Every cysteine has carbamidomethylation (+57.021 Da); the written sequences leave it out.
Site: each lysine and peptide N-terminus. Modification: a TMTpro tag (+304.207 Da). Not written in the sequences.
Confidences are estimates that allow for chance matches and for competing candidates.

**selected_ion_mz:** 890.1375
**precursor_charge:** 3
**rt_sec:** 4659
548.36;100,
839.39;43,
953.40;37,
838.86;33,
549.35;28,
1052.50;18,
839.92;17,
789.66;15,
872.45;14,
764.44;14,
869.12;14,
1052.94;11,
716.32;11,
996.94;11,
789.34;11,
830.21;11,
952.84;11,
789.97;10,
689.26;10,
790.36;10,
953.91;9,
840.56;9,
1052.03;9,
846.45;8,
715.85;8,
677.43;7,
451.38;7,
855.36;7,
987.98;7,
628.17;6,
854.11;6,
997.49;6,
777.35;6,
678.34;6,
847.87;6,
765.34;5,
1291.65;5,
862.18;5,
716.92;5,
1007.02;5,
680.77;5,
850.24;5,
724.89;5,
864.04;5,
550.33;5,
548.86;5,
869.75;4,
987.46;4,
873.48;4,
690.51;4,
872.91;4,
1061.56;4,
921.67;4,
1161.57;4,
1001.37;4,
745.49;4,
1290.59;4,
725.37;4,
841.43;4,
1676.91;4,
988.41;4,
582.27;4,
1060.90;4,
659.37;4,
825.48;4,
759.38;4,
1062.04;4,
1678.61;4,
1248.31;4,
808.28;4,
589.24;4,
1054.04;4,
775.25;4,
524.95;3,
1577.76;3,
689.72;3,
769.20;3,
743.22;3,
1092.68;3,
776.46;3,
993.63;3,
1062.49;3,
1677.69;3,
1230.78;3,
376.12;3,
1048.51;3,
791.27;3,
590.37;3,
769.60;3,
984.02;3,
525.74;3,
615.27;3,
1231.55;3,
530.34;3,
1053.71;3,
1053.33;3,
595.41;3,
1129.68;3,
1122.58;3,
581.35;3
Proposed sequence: AQANPDFLESAEVVESEPK [99%]
Modified residues: only the fixed ones
Molecular formula: C105[13C]14H188N24[15N]4O40
Precursor error: +0.7 ppm
Intensity explained: 40%
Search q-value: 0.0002
Measured neutral mass: 2667.391 Da
Interpreted peaks:
376.12,b1
451.38,y1
548.36,y2
659.37,y3-H2O
677.43,y3
689.26,b4 or b10²⁺
716.32,b11-H2O²⁺ or b11-NH3²⁺
764.44,y4
765.34,y4 M+1
789.66,b12²⁺
830.21,b13-H2O²⁺
839.39,b13²⁺
953.40,b15²⁺
996.94,b16²⁺
1048.51,b7
1052.03,b17-H2O²⁺
1161.57,b8
1290.59,b9
1291.65,y9
1577.76,b12
1676.91,b13

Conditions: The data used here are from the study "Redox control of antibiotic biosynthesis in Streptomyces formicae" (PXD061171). Material from Streptomyces formicae was analysed. Conditions of this sample: material: whole-cell biomass; medium: SFM agar; time: 5 days growth. The proteins were cleaved with trypsin. Run on Orbitrap Eclipse, fragmented with CID. MS2 resolution: low (0.5 m/z tolerance).